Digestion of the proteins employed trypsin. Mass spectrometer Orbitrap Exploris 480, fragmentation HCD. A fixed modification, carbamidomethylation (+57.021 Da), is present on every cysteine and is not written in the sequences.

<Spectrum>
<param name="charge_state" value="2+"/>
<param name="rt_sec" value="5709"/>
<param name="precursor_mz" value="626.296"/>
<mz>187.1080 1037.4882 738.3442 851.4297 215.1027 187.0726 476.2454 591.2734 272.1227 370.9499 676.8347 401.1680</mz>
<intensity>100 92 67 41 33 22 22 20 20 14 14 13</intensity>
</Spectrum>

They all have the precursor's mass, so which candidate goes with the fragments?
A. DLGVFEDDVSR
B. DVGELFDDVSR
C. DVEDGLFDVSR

Chosen: B (DVGELFDDVSR).

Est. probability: 99%
Marked peaks: 187.0726: int GE; 187.1080: a2; 215.1027: b2; 272.1227: b3; 401.1680: b4; 476.2454: y4; 591.2734: y5; 738.3442: y6; 851.4297: y7; 1037.4882: y9